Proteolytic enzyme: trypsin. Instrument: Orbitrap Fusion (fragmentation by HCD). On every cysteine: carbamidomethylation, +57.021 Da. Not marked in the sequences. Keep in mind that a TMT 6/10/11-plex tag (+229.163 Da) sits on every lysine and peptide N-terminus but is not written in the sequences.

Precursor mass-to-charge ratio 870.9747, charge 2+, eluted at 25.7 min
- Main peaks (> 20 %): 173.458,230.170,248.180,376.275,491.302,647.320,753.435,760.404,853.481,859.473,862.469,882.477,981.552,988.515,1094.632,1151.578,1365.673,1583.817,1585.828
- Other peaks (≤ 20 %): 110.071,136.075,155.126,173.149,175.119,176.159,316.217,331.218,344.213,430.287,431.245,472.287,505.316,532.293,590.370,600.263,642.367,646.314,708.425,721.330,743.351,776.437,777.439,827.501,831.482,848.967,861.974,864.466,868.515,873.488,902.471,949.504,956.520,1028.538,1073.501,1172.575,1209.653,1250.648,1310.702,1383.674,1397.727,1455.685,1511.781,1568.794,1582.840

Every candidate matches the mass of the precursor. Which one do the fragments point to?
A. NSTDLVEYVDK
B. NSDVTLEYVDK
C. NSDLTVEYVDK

Selected: A, NSTDLVEYVDK. Totals of matched b and y ions: 20 for A, 14 for B and 16 for C.

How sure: high, 99%
Explained peaks: 136.075: imm. Y, 230.170: intact tag, 316.217: a1, 344.213: b1, 376.275: y1, 431.245: b2, 491.302: y2, 532.293: b3, 590.370: y3, 647.320: b4, 753.435: y4, 760.404: b5, 831.482: a6, 859.473: b6, 861.974: precursor-H2O 2+, 862.469: precursor-NH3 2+, 864.466: y5-H2O, 882.477: y5, 981.552: y6, 988.515: b7, 1094.632: y7, 1151.578: b8, 1209.653: y8, 1250.648: b9, 1310.702: y9, 1365.673: b10, 1397.727: y10